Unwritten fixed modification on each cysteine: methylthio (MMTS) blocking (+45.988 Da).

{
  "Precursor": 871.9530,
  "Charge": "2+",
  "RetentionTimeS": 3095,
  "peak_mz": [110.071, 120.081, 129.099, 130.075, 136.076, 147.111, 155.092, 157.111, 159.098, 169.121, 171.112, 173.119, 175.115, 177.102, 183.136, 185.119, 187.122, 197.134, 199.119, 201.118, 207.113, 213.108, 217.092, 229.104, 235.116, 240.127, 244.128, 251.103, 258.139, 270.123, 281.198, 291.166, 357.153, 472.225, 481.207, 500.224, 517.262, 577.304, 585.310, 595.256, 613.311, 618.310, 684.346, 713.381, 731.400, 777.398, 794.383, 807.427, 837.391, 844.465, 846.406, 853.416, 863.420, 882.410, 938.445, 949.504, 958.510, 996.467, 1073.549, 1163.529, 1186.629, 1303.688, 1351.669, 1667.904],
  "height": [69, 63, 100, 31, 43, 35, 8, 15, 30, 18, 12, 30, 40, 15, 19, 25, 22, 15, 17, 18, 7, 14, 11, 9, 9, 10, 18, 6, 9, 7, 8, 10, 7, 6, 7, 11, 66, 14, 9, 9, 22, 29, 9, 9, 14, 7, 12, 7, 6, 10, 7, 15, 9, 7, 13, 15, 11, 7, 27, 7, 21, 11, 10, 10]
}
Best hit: SLNNQIDNLLTPEGSK
How sure: confident
Formula: C73H123N21O28
Calculated monoisotopic mass: 1741.8846 Da
Matched intensity: 20%
Backbone bonds with an ion: 8 of 15
Peaks accounted for:
  147.111 y1
  291.166 y3
  357.153 NNQ internal
  517.262 y5
  585.310 y11-NH3²⁺
  618.310 y6
  713.381 y7-H2O
  731.400 y7
  958.510 y9
  1073.549 y10
  1186.629 y11

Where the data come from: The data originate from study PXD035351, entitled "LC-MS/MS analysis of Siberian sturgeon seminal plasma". The sample originates from Acipenser baerii. Sample details: material: seminal plasma; treatment: LH-RH injection. Cleavage enzyme: trypsin. The experiment used Orbitrap Exploris 480 as its mass spectrometer.